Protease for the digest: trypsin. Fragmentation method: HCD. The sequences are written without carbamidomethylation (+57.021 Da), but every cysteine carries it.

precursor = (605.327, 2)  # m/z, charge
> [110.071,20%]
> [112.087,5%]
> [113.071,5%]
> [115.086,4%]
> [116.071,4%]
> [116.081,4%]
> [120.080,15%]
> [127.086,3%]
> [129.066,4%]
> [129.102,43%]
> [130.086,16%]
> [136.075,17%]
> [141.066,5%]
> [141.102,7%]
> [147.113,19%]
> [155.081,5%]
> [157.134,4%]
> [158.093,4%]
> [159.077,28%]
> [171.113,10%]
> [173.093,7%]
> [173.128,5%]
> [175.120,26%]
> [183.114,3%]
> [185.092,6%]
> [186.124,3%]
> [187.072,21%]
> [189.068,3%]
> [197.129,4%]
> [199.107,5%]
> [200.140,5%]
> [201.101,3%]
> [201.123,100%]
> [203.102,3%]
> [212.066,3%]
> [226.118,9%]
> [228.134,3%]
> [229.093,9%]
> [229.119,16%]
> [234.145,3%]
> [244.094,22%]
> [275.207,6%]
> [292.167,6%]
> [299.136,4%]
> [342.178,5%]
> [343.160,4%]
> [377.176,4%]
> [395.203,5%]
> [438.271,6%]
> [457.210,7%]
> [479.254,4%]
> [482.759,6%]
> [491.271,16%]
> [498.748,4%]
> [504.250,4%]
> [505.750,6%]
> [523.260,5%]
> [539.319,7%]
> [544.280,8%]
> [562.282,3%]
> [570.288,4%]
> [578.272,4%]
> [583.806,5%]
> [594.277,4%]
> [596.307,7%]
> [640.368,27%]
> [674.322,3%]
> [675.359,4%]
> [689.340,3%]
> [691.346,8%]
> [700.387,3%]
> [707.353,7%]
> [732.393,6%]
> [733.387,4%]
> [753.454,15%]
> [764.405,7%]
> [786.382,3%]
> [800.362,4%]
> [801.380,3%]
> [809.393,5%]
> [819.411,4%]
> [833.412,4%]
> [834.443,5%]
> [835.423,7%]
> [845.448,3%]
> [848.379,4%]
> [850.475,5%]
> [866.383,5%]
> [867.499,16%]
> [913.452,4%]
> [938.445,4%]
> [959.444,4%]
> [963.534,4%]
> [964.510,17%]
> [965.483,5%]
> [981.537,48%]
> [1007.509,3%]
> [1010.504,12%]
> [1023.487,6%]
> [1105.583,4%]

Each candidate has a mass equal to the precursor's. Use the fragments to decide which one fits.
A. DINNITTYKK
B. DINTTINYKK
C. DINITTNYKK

A, DINNITTYKK. Matched b and y ion counts: 13 for A, 8 for B and 8 for C.

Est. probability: 0.99
Identified fragments:
| m/z | ion |
|---|---|
| 147.113 | y1 |
| 275.207 | y2 |
| 438.271 | y3 |
| 539.319 | y4 |
| 640.368 | y5 |
| 753.454 | y6 |
| 867.499 | y7 |
| 981.537 | y8 |
| 491.271 | y8^2 |
| 229.119 | b2 |
| 343.160 | b3 |
| 457.210 | b4 |
| 570.288 | b5 |
| 129.102 | y1-18 |
| 130.086 | y1-17 |
| 850.475 | y7-17 |
| 963.534 | y8-18 |
| 964.510 | y8-17 |
| 482.759 | y8-17^2 |
| 201.123 | a2 |
| 185.092 | TT-18 internal |
| 200.140 | IN-28 internal |
| 203.102 | TT internal |
| 228.134 | IN internal |
| 229.093 | NN internal |
| 292.167 | YK internal |
| 342.178 | INN internal |
| 479.254 | ITTY internal |
| 136.075 | imm(Y) |